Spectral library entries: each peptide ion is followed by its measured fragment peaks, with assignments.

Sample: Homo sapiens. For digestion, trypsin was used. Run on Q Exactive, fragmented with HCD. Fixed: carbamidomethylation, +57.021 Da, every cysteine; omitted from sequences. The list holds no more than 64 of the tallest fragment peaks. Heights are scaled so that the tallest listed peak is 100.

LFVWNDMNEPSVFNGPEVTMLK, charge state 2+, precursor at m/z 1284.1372
204.089=6.9
233.166=7.5 <a2>
261.163=22.8 <b2>
286.158=5.6 <internal VW>
360.235=12.1
391.240=5.1 <y3>
416.163=6.0
492.293=14.1 <y4>
758.354=6.5 <b6-NH3>
773.274=4.9
790.305=5.5
817.451=8.8 <y7>
825.403=6.9
865.376=7.2
866.396=5.3
874.478=25.2 <y8>
889.378=7.2 <b7-NH3>
906.461=5.2
927.463=5.6
958.409=5.2
988.523=17.0 <y9>
989.485=6.7
1029.519=12.1
1030.509=6.3
1104.524=5.9 <y19²⁺>
1121.537=11.2
1131.524=5.0
1132.509=12.7
1135.589=30.6 <y10>
1136.568=15.0
1149.530=13.2
1150.515=5.6
1198.665=8.8
1199.619=6.7
1200.587=10.1
1234.630=7.4 <y11>
1271.634=8.8
1272.605=7.0
1275.621=5.6 <precursor-NH3²⁺>
1321.676=6.6 <y12>
1373.674=5.2
1374.651=10.1
1400.723=6.7 <y13-H2O>
1401.740=10.7
1402.664=5.1
1417.733=7.5
1418.719=100.0 <y13>
1444.720=14.7
1445.694=25.5
1529.779=6.2 <y14-H2O>
1530.711=5.5
1547.753=13.6 <y14>
1559.841=4.9
1628.816=7.7
1661.794=15.1 <y15>
1670.833=5.0
1755.867=5.3
1782.955=5.5
1783.884=9.4
1792.847=9.1 <y16>
1793.885=6.7
1907.845=9.0
1908.882=6.3
2022.893=7.7
Confidence: confident, 99%

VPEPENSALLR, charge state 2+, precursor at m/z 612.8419
86.098=50.6 <immonium L/I>
101.072=5.7
102.057=13.3 <immonium E>
110.073=17.5
120.082=23.0
127.088=8.3
129.104=27.4
130.088=14.8
136.078=21.2
147.115=28.2
159.096=5.6
169.135=21.6 <a2>
173.131=6.2
175.121=18.0 <y1>
192.104=5.9
197.131=30.7 <b2>
199.111=32.4
201.126=33.8
204.136=5.5
213.089=18.4
221.133=11.4
227.106=57.2
229.120=8.9
235.111=15.4
237.128=6.8
246.185=6.5
247.112=4.9
258.162=5.8
312.160=15.1
326.177=18.5 <b3>
332.129=5.0
350.141=6.2
357.075=8.2
405.254=7.0
450.257=61.6 <y8²⁺>
487.262=9.2
511.294=19.7
554.304=5.9 <y10-H2O²⁺>
559.361=9.9 <y5>
563.305=31.2 <y10²⁺>
564.291=36.1
595.297=5.1
616.296=7.2
628.330=10.8
673.406=13.6 <y6>
674.381=5.6
681.331=7.1
727.395=6.3
738.440=8.2
749.346=5.3
776.410=5.7
802.455=7.5 <y7>
816.414=15.3
825.467=5.1
860.465=8.4
865.386=5.4
899.506=100.0 <y8>
915.496=8.1
939.522=7.8
961.491=6.3
1028.546=21.0 <y9>
1030.522=13.5
1125.596=6.9 <y10>
1127.574=6.5
Confidence: confident, 99%